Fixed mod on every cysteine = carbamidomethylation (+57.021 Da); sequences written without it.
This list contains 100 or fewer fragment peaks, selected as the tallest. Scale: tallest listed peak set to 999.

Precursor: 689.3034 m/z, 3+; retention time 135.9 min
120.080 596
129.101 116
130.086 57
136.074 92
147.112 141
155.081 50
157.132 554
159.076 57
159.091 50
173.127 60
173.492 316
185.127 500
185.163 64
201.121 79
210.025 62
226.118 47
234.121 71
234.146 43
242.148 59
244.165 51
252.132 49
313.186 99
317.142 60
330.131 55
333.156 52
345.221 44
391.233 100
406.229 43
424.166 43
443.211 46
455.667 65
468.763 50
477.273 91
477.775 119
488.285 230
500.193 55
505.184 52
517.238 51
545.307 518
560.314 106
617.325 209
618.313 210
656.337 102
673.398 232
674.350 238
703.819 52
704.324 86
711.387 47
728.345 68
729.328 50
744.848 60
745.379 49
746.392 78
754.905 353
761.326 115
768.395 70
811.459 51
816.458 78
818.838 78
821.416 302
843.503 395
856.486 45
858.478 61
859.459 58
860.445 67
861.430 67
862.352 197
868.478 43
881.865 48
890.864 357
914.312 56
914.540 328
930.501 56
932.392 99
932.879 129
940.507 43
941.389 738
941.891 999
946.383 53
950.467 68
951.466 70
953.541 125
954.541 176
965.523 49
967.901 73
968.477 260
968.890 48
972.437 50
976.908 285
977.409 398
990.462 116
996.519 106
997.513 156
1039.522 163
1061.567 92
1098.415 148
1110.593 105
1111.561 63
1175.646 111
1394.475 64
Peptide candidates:
1. LATGSDDNCAAFFEGPPFK plus a sodium ion in place of a proton (+21.982 Da), site not determined (90%)
Taxon: Mus musculus | Measured neutral mass: 2064.888 Da
Peak assignments:
imm F 120.080
y1-H2O 129.101
y1-NH3 130.086
y1 147.112
GP internal 155.081
a2 157.132
TG internal 159.076
b2 185.127
GPP internal 252.132
ATGS internal 317.142
y3 391.233
y4 488.285
y5 545.307
y6-H2O 656.337
y6 674.350
y13^2 761.326
y14^2 818.838
y7 821.416
y15^2 862.352
y16-H2O^2 881.865
y16^2 890.864
y17-NH3^2 932.879
y17^2 941.389
y17^2 isotope 941.891
y8-H2O 950.467
y8-NH3 951.466
y18-H2O^2 967.901
y8 968.477
y18^2 976.908
y18^2 isotope 977.409
y9 1039.522
b11 1098.415

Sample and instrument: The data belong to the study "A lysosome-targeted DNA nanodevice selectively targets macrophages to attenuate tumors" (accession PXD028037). Species: Mus musculus. The protease used was trypsin. Acquisition details: instrument Orbitrap Fusion Lumos, fragmentation HCD.